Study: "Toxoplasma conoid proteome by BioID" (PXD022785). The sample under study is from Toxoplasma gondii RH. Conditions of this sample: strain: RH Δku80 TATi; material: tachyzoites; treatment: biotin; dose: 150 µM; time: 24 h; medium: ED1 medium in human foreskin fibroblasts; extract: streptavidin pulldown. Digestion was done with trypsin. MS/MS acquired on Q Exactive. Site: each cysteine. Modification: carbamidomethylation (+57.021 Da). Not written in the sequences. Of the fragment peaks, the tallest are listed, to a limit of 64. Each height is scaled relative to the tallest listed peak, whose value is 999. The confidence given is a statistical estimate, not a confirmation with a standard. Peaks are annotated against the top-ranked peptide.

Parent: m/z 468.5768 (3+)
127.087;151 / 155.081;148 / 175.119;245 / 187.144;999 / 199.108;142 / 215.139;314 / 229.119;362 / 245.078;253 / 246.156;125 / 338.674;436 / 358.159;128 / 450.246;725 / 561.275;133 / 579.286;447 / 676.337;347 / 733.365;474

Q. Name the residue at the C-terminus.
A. R = arginine.

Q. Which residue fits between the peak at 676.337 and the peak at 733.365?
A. Taking the difference yields 57.028, in agreement with glycine (G), residue mass 57.021.

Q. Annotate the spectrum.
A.
ion	m/z
int GP-CO	127.087
int GP	155.081
y1+	175.119
a2+	187.144
b2+	215.139
int LD	229.119
int DE	245.078
y2+	246.156
y6++	338.674
int LDE	358.159
y4+	450.246
y5-H2O+	561.275
y5+	579.286
y6+	676.337
y7+	733.365

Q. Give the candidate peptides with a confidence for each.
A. TLLDEVGPEGFAR
Reliability: confident
Competing matches: none close

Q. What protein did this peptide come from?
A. pyruvate carboxylase (BN1205_032410, V4YQK1), residues 757 to 769.

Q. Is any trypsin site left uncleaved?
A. Count: 0.

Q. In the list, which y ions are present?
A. y1, y2, y4, y5, y6 and y7.